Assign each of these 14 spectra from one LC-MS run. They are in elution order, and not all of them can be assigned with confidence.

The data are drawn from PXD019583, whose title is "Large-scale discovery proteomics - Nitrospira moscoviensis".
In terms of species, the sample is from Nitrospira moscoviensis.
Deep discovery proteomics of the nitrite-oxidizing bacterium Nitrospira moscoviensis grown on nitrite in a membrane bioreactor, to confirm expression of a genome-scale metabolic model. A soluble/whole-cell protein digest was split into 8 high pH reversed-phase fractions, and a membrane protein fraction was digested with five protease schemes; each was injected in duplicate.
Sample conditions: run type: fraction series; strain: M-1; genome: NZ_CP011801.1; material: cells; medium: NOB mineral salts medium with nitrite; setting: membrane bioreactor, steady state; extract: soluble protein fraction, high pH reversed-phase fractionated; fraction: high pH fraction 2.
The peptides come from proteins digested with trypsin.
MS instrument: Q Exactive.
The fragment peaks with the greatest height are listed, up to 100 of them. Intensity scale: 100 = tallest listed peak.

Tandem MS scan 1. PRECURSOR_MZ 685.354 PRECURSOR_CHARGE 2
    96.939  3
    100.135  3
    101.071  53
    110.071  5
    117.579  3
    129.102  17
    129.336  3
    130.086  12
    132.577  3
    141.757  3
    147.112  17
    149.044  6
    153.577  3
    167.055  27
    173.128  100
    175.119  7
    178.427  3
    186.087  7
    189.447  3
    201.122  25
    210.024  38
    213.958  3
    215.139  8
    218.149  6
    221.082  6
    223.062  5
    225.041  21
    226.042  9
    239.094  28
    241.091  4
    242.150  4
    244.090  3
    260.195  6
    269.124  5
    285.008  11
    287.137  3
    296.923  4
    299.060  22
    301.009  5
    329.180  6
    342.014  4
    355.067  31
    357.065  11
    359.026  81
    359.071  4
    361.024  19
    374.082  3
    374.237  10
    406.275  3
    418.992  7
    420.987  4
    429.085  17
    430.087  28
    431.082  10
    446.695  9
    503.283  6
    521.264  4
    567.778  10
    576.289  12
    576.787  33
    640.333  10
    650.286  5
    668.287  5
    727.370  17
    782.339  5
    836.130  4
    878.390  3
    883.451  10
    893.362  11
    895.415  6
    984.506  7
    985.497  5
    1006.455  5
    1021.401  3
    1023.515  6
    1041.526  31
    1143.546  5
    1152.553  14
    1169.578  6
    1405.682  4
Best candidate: SLQGTK(fo)SHENLK
Match probability: 90%
Labelled peaks:
mz,ion
101.071,imm Q
110.071,imm H
129.102,y1-H2O+
130.086,y1-NH3+
147.112,y1+
173.128,a2+
201.122,b2+
260.195,y2+
329.180,b3+
374.237,y3+
503.283,y4+
521.264,y9++
576.289,y10-H2O++
576.787,y10-NH3++
640.333,y5+
727.370,y6+
883.451,y7+
984.506,y8+
1023.515,y9-H2O+
1041.526,y9+
1152.553,y10-NH3+
1169.578,y10+

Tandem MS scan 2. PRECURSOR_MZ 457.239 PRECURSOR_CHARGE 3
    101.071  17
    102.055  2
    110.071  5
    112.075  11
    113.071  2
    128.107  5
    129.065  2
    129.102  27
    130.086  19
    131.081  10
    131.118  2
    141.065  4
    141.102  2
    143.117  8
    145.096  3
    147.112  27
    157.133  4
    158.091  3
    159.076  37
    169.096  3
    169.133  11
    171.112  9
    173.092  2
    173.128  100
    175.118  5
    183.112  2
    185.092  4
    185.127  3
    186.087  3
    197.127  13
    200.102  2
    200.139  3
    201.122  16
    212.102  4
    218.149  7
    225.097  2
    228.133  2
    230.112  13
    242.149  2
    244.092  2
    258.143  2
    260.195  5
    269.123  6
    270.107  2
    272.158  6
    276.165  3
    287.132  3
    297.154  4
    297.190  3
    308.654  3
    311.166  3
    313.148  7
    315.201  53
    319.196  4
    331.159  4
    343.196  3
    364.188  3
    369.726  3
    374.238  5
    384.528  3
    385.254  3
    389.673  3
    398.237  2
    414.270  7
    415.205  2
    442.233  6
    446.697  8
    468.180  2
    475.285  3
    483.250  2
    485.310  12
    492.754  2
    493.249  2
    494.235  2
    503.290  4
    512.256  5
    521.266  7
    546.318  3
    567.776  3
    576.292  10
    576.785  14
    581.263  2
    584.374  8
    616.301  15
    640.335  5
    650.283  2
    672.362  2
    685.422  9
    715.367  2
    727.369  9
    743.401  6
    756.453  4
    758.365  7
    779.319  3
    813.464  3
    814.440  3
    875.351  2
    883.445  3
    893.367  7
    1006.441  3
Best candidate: SLQGTK(fo)SHENLK
Match probability: 90%
Labelled peaks:
mz,ion
101.071,imm Q
102.055,imm E
110.071,imm H
129.102,y1-H2O+
130.086,y1-NH3+
147.112,y1+
173.128,a2+
183.112,b2-H2O+
201.122,b2+
260.195,y2+
269.123,QGT-H2O internal
287.132,QGT internal
311.166,b3-H2O+
364.188,y6++
374.238,y3+
442.233,y7++
468.180,SHEN internal
492.754,y8++
494.235,HENL internal
512.256,y9-H2O++
521.266,y9++
576.292,y10-H2O++
576.785,y10-NH3++
640.335,y5+
727.369,y6+

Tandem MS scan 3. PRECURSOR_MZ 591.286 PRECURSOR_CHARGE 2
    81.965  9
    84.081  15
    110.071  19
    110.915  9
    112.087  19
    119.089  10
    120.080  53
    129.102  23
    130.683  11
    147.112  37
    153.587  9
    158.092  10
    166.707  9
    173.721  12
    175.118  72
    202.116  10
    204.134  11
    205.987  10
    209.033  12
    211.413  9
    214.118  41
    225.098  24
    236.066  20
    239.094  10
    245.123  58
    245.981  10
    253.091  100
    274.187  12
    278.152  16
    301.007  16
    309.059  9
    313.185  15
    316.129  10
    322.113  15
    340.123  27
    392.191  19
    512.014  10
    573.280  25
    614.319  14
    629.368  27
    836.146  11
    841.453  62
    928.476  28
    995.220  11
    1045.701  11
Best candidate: DHSPDQLGGVR picked at isotope +1
Match probability: 99%
Labelled peaks:
mz,ion
110.071,imm H
112.087,imm R-NH3
158.092,y1-NH3+
175.118,y1+
214.118,GGV internal
225.098,a2+
253.091,b2+
274.187,y2+
322.113,b3-H2O+
340.123,b3+
629.368,y6+
841.453,y8+
928.476,y9+

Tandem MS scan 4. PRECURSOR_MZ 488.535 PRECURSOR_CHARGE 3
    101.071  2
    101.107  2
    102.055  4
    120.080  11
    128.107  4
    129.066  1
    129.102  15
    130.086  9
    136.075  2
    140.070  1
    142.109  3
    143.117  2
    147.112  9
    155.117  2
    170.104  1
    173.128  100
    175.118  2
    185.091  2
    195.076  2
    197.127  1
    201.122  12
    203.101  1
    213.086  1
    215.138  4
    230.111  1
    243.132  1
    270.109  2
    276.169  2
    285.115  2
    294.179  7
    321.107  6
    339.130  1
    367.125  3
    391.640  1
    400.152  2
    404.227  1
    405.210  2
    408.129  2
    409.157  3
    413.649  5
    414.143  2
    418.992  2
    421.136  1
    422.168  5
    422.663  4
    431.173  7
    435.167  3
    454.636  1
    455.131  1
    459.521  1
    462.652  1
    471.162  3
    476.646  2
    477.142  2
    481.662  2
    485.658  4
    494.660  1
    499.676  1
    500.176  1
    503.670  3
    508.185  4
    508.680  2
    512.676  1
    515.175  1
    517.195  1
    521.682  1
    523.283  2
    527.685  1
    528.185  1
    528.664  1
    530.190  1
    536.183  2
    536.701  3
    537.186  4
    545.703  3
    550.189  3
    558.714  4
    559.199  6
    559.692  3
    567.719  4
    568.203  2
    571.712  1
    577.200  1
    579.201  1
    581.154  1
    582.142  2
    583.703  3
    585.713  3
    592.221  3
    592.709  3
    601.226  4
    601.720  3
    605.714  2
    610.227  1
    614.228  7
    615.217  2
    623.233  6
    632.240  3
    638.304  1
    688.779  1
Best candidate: SLETGDANDTQFK with a calcium ion in place of two protons (+37.947 Da) (unlocalised)
Match probability: 90%
Labelled peaks:
mz,ion
101.071,imm Q
101.107,imm K
102.055,imm E
120.080,imm F
129.102,y1-H2O+
130.086,y1-NH3+
147.112,y1+
173.128,a2+
201.122,b2+
215.138,LE-CO internal
230.111,TQ internal
243.132,LE internal
276.169,y2-H2O+
294.179,y2+
404.227,y3-H2O+
405.210,y3-NH3+
459.521,y12+++
508.185,y9-H2O++
508.680,y9-NH3++
517.195,y9++
523.283,y4+
558.714,y10-H2O++
567.719,y10++
623.233,y11-H2O++
632.240,y11++
638.304,y5+
688.779,y12++

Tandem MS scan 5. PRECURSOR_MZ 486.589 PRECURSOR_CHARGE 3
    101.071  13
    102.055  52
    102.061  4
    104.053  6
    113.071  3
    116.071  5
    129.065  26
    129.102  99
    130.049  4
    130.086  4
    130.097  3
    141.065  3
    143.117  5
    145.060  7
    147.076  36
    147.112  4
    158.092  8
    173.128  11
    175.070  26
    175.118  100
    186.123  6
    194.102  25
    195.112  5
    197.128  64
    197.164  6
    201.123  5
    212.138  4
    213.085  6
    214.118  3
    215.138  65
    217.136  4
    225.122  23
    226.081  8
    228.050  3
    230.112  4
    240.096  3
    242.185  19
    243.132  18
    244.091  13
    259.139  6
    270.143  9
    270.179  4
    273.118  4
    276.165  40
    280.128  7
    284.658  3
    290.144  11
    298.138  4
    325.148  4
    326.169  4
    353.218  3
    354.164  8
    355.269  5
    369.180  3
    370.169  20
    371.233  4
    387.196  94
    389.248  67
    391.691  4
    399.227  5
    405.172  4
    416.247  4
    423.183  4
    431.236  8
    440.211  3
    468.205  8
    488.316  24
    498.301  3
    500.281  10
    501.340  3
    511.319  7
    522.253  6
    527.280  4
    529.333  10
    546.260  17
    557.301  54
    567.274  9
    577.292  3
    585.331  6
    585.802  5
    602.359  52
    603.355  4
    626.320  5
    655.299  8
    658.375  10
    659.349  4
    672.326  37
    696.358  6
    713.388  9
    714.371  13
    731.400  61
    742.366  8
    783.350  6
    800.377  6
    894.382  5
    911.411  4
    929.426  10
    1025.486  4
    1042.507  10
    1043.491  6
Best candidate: SSLKIEQN(deam)GLPDR
Match probability: 99%
Labelled peaks:
mz,ion
101.071,imm Q
102.055,imm E
147.076,a2+
158.092,y1-NH3+
175.070,b2+
175.118,y1+
194.102,y3++
270.143,b3-H2O+
273.118,y2-NH3+
290.144,y2+
326.169,LPD internal
355.269,LKI internal
370.169,y3-NH3+
387.196,y3+
391.691,y7-H2O++
416.247,b4+
500.281,y4+
501.340,a5+
511.319,b5-H2O+
527.280,b10-H2O++
529.333,b5+
557.301,y5+
577.292,y10-NH3++
585.802,y10++
655.299,y6-NH3+
658.375,b6+
672.326,y6+
800.377,y7+
911.411,y8-H2O+
929.426,y8+
1025.486,y9-NH3+
1042.507,y9+

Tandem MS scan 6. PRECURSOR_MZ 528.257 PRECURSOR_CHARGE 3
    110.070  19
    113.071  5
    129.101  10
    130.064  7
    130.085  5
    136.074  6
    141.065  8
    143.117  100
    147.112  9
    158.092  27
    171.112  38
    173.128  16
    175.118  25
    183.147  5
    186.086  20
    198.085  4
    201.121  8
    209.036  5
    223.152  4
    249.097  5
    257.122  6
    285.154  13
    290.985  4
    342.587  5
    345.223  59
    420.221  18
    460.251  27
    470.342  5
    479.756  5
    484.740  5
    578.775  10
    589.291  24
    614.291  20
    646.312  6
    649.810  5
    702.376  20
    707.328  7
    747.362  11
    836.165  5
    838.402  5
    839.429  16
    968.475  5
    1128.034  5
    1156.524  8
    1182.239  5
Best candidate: AVNAAGMEHIEN(deam)GLR
Match probability: 99%
Labelled peaks:
mz,ion
110.070,imm H
143.117,a2+
158.092,y1-NH3+
171.112,b2+
175.118,y1+
186.086,NA internal
257.122,NAA internal
285.154,b3+
345.223,y3+
420.221,y7++
460.251,y4+
484.740,y8++
578.775,y10++
589.291,y5+
614.291,y11++
649.810,y12++
702.376,y6+
747.362,y14-H2O++
839.429,y7+
968.475,y8+
1156.524,y10+

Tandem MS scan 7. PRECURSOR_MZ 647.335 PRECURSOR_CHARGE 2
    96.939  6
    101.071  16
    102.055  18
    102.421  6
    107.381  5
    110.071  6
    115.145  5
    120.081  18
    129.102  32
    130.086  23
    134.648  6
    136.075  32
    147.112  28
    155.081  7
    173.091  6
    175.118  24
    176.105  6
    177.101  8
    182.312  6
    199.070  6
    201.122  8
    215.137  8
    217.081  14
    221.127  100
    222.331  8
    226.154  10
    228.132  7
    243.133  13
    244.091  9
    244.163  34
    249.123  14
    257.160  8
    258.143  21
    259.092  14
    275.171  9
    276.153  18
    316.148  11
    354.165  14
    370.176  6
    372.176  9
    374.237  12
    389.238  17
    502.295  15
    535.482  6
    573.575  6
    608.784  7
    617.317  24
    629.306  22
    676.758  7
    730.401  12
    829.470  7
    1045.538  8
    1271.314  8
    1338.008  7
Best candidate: TFSEVLN(deam)QVQK
Match probability: 98%
Labelled peaks:
mz,ion
101.071,imm Q
102.055,imm E
120.081,imm F
129.102,y1-H2O+
130.086,y1-NH3+
147.112,y1+
221.127,a2+
249.123,b2+
257.160,y2-H2O+
258.143,y2-NH3+
275.171,y2+
316.148,SEV internal
374.237,y3+
502.295,y4+
617.317,y5+
730.401,y6+
829.470,y7+
1045.538,y9+

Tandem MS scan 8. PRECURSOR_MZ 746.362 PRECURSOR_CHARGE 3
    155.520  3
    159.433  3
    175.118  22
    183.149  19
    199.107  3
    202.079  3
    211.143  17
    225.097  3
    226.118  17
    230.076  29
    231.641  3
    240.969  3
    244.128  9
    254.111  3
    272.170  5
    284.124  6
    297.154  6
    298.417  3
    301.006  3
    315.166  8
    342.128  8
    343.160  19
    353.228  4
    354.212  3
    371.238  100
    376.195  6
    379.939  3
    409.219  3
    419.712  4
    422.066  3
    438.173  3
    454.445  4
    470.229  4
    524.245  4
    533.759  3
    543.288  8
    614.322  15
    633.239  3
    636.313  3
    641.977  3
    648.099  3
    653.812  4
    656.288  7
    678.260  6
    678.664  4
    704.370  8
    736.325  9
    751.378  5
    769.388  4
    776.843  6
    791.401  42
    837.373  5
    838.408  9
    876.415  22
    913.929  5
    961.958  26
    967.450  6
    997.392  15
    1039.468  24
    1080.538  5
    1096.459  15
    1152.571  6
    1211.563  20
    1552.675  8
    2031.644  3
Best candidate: ADKPEDPATPIIESHAGDPVR with a sodium ion in place of a proton (+21.982 Da); the site is not settled
Match probability: 90%
Labelled peaks:
mz,ion
175.118,y1+
284.124,DPA internal
297.154,b3-H2O+
315.166,b3+
353.228,y3-H2O+
354.212,y3-NH3+
371.238,y3+
376.195,y7++
419.712,y8++
543.288,y5+
614.322,y6+
678.260,b6+
751.378,y7+
838.408,y8+
876.415,b17++
961.958,y18++
967.450,y9+
1080.538,y10+

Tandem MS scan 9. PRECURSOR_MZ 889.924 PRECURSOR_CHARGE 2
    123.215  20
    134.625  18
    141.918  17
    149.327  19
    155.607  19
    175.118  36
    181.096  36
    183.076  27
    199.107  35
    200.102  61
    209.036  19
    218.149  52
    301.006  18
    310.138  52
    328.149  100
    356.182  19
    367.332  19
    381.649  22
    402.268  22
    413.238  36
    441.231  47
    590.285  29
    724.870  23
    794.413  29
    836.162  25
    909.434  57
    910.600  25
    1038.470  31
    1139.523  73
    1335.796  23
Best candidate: AQPTEITEN(deam)SSSMAIAK
Match probability: 90%
Labelled peaks:
mz,ion
183.076,b2-NH3+
200.102,b2+
218.149,y2+
310.138,PTE-H2O internal
328.149,PTE internal
402.268,y4+
441.231,PTEI internal
794.413,y8+
909.434,y9+
1038.470,y10+
1139.523,y11+

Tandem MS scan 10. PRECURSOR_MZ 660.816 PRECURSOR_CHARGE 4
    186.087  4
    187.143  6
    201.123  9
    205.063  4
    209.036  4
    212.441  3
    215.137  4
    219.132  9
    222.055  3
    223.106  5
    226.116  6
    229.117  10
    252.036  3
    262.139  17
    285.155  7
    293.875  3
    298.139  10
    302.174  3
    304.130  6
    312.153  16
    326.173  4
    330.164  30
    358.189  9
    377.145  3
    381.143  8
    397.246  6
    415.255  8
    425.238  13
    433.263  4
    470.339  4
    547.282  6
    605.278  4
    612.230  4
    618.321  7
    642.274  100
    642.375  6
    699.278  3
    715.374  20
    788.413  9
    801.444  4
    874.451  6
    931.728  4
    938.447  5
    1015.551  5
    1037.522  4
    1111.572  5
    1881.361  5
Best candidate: GSHSNESLSQDSTVVPAEVPAATAER picked at isotope +1
Match probability: 60%
Labelled peaks:
mz,ion
358.189,y7++
547.282,y5+
612.230,b6+
618.321,y6+
699.278,b7+
715.374,y7+
1111.572,y11+

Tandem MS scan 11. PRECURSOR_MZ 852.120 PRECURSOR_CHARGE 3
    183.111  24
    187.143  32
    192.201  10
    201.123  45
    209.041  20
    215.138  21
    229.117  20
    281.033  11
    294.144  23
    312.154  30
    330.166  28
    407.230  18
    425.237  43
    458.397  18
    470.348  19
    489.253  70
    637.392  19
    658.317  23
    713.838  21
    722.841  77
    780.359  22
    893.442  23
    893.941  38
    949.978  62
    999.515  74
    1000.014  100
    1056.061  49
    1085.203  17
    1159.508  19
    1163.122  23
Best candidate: EVTLIVLLIDERPEEVTDWQR picked at isotope +1
Match probability: 99%
Labelled peaks:
mz,ion
187.143,TL-CO internal
201.123,a2+
215.138,TL internal
229.117,b2+
312.154,b3-H2O+
330.166,b3+
425.237,b4-H2O+
489.253,y3+
637.392,b6-H2O+
658.317,y10++
713.838,y11-H2O++
722.841,y11++
780.359,y12++
893.442,y14++
893.941,y14++ isotope
949.978,y15++
999.515,y16++
1000.014,y16++ isotope
1056.061,y17++
1163.122,y19++

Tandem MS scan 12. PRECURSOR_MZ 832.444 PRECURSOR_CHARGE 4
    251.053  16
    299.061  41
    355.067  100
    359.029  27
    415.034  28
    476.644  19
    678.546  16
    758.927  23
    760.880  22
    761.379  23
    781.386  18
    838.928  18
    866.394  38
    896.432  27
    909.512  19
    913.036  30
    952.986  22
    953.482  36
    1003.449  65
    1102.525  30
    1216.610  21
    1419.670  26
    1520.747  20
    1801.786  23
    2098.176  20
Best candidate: GKPVVGSVAGGLSAQIIDGVTGFLVHSEEGAAFR picked at isotope +1
Match probability: 60%
Labelled peaks:
mz,ion
760.880,y14++
761.379,y14++ isotope
838.928,y16++
866.394,y8+
896.432,y17++
909.512,b11+
952.986,y18++
953.482,y18++ isotope
1003.449,y9+
1102.525,y10+
1520.747,y14+

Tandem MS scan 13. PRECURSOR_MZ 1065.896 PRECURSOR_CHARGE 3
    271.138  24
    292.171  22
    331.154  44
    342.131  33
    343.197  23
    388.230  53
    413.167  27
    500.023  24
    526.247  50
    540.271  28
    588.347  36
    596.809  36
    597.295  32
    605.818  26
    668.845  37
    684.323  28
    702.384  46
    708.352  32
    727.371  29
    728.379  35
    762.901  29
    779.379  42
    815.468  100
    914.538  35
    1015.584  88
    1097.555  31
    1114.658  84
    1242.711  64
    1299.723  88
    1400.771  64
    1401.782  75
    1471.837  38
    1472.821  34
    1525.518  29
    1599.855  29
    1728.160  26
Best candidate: APEDLASIAQTISGVAAGAATGGAVTVLNTVNVR picked at isotope +1
Match probability: 98%
Labelled peaks:
mz,ion
271.138,AAGA internal
342.131,PED internal
343.197,QTI internal
388.230,y3+
413.167,b4+
526.247,b5+
588.347,y5+
597.295,b6+
684.323,b7+
702.384,y6+
779.379,b8-H2O+
815.468,y7+
914.538,y8+
1015.584,y9+
1097.555,b11+
1114.658,y10+
1242.711,y12+
1299.723,y13+
1400.771,y14+
1401.782,y14+ isotope
1471.837,y15+
1599.855,y17+

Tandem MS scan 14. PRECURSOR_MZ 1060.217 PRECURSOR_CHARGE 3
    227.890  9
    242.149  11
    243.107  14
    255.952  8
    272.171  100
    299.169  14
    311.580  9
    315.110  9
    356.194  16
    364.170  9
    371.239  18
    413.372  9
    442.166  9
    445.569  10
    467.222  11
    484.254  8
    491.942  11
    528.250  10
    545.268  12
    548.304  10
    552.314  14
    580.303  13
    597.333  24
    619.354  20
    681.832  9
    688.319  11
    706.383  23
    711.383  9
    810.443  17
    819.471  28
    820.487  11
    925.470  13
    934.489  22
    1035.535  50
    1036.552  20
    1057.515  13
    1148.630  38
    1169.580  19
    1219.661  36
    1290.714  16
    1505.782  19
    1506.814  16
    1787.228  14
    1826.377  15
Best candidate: VAQANINVDMIIQNM(ox)SQAALTDLSFTVPR picked at isotope +2
Match probability: 80%
Not ruled out: VAQANINVDM(ox)IIQNMSQAALTDLSFTVPR picked at isotope +2, probability 5%
Labelled peaks for the leading candidate:
mz,ion
242.149,IQ internal
243.107,QN internal
272.171,y2+
299.169,b3+
356.194,IQN internal
371.239,y3+
467.222,b5-NH3+
484.254,b5+
580.303,b6-NH3+
597.333,b6+
619.354,y5+
706.383,y6+
711.383,b7+
810.443,b8+
819.471,y7+
925.470,b9+
934.489,y8+
1035.535,y9+
1148.630,y10+
1169.580,b11+
1219.661,y11+
1290.714,y12+
1505.782,y14+